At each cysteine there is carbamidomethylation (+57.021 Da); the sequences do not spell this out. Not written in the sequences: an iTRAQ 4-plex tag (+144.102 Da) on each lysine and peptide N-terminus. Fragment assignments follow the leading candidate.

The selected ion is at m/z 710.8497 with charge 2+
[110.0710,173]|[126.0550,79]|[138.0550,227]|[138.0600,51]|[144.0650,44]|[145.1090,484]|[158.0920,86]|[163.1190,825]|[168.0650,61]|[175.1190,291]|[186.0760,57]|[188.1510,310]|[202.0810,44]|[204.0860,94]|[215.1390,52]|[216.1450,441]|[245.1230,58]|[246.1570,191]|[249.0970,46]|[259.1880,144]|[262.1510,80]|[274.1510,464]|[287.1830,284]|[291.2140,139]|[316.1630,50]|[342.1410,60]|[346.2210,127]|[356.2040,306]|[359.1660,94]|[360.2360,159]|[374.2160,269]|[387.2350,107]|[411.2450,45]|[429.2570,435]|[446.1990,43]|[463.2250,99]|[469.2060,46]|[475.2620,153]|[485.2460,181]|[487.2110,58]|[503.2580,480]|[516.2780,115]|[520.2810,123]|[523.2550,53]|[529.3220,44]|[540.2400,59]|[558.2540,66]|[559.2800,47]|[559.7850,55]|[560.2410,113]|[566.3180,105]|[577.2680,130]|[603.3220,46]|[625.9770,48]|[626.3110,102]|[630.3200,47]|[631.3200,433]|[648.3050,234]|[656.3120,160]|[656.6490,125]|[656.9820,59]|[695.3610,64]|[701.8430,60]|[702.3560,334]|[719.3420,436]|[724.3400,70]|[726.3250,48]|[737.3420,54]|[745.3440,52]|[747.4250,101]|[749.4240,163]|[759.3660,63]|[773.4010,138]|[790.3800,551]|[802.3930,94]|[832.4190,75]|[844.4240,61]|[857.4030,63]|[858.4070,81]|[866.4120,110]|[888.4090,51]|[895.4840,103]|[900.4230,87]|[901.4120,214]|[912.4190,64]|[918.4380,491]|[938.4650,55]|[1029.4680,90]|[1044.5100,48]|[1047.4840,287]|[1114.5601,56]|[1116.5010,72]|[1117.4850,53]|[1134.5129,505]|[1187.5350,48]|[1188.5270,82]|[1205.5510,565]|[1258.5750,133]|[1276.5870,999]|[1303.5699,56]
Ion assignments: 175.1190 y1 | 262.1510 y2 | 463.2250 y4 | 577.2680 y5 | 648.3050 y6 | 719.3420 y7 | 790.3800 y8 | 918.4380 y9 | 1047.4840 y10 | 1134.5129 y11 | 1205.5510 y12 | 216.1450 b1 | 287.1830 b2 | 374.2160 b3 | 503.2580 b4 | 631.3200 b5 | 702.3560 b6 | 844.4240 b8 | 158.0920 y1-NH3 | 245.1230 y2-NH3 | 359.1660 y3-NH3 | 446.1990 y4-NH3 | 560.2410 y5-NH3 | 900.4230 y9-H2O | 901.4120 y9-NH3 | 1029.4680 y10-H2O | 1116.5010 y11-H2O | 1117.4850 y11-NH3 | 1187.5350 y12-H2O | 1188.5270 y12-NH3 | 356.2040 b3-H2O | 485.2460 b4-H2O | 188.1510 a1 | 259.1880 a2 | 346.2210 a3 | 475.2620 a4 | 603.3220 a5 | 701.8430 precursor-H2O(2+) | 202.0810 internal-NS | 145.1090 cleaved tag
Peptide matches:
#1 AASEQAAANSNSR (confidence 99%)
Formula: C52[13C]3H93N20[15N]O23
Error: +1.7 ppm
Matched intensity: 54%
From protein: Lipase maturation factor 2 (Lmf2, Q8C3X8)
Protein's organism: Mus musculus
Observed mass: 1419.685 Da
Order not shown by the fragments: S10-N11

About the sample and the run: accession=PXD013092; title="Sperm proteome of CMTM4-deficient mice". The sample is from Mus musculus. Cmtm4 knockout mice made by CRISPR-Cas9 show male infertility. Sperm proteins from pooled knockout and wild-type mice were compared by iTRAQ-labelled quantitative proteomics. Experimental condition: material: sperm; itraq mix: Cmtm4 knockout and wild type. Protein digestion was performed with trypsin. MS used: Q Exactive.